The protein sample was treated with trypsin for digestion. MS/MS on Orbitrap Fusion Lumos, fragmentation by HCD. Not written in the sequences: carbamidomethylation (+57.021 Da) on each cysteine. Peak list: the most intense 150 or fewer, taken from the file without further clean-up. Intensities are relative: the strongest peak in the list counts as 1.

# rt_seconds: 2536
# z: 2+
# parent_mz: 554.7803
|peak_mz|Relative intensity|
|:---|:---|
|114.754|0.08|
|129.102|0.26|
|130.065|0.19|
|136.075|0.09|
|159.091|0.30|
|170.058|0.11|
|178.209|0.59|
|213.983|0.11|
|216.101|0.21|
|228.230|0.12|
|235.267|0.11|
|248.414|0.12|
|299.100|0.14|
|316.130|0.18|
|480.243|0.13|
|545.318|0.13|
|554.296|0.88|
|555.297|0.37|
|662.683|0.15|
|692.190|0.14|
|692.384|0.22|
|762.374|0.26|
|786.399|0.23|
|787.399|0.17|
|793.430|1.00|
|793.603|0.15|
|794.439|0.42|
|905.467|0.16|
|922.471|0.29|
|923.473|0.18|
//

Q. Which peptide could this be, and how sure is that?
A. WETFQK[GG]R, very strong

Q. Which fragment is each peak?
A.
545.318 → y3
692.384 → y4
793.430 → y5
922.471 → y6
316.130 → b2
159.091 → immonium W
794.439 → y5 iso1
923.473 → y6 iso1

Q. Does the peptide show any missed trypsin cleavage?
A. No missed sites.

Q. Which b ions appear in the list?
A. b2.

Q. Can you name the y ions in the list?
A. y3, y4, y5 and y6.

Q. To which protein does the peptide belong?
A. Centromere protein V (CENPV, Q7Z7K6), residues 118 to 124.